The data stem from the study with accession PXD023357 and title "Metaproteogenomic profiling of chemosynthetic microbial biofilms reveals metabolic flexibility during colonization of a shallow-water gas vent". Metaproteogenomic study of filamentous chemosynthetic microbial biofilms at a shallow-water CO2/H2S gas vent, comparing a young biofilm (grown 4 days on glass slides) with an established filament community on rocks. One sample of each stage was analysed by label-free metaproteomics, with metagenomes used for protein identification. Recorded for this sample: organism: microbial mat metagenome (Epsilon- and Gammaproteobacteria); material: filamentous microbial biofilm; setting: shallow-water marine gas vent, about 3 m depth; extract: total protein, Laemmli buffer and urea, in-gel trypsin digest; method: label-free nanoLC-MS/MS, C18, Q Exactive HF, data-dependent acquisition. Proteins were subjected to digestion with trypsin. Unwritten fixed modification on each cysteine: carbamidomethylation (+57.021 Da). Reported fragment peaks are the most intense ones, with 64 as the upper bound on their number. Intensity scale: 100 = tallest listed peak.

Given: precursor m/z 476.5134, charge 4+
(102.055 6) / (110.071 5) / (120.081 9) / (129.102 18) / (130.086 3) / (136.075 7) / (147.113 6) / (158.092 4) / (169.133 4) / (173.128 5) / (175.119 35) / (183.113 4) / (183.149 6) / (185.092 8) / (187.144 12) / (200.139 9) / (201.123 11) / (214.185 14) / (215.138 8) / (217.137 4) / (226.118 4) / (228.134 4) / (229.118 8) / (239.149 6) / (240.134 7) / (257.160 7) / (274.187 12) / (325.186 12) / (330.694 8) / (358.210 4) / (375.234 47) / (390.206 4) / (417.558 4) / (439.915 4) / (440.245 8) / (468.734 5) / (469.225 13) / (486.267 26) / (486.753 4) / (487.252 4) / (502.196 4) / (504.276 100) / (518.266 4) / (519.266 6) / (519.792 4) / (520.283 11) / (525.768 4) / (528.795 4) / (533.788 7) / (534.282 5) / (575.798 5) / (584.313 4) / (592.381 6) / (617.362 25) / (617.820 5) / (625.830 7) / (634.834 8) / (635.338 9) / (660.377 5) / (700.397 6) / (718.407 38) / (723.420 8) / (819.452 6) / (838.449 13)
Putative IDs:
1. QKM(+15.99)DKPLNITTIETVR [confident, 99%]
PTMs: oxidation on M3
Theoretical neutral mass: 1902.0244 Da
Matched peaks:
ion	m/z
y_4	504.276
y_3	375.234
y_6	718.407
y_1	175.119
y_4-H2O	486.267
y_5	617.362
internal-PLN	325.186
y_2	274.187
internal-IT-CO	187.144
internal-TV	201.123
b_2-H2O++	120.081
internal-LN-CO	200.139
b_11-H2O++ iso1	635.338
internal-IT	215.138
b_11-H2O++	634.834
b_2-NH3	240.134
b_2	257.160
b_9-H2O++	533.788
b_2-H2O	239.149
Imm-E	102.055
y_7	819.452
b_9-NH3++	534.282
internal-TV-CO	173.128
y_4-NH3	487.252
b_4-NH3	502.196
y_1-NH3	158.092
internal-LN	228.134
y_3-NH3	358.210
internal-TV-H2O	183.113
b_10-H2O++	584.313